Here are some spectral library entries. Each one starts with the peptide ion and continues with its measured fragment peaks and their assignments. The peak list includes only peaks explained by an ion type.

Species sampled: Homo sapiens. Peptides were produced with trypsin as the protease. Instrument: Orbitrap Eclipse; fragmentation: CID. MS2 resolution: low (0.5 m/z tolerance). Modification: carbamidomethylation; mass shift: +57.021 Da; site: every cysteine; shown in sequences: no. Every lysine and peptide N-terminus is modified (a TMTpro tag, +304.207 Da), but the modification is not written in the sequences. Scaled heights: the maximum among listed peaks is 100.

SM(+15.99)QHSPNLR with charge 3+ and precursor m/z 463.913
446.13 100 b5²⁺
457.90 98 prec-H2O³⁺
499.24 56 y4
500.19 14 y4 M+1
586.27 66 y5
587.19 19 y5 M+1
667.31 17 b3
Confidence: very high, 99%

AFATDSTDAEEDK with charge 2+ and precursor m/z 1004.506
376.28 28 b1
451.29 59 y1
523.36 20 b2
594.29 29 b3
695.43 40 y3 or b4
810.53 49 b5
895.36 99 y5
896.41 25 y5 M+1
897.38 34 b6
980.47 19 b7-H2O
1113.58 76 b8
1198.63 99 y8
1313.53 48 y9
1414.72 22 y10
1485.60 42 y11
1557.75 100 b12
1632.77 47 y12
Confidence: very high, 99%

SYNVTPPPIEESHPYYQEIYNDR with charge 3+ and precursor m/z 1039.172
567.22 6 y4
663.34 7 y5-NH3
669.35 10 b3
740.47 11 a4 or y11-H2O²⁺
750.40 6 b4-H2O
768.45 19 b4
769.44 6 b4 M+1
851.46 12 b5-H2O
869.50 100 b5
870.45 28 b5 M+1
878.61 14 b13²⁺
937.44 6 y7
1008.68 6 b15²⁺
1075.76 11 y17²⁺
1100.52 7 y8
1124.29 82 y18²⁺
1174.78 12 y19²⁺
1218.77 9 b18²⁺
1360.63 86 y10
1361.63 53 y10 M+1
1471.47 18 b22²⁺
1618.77 8 b12
Confidence: very high, 99%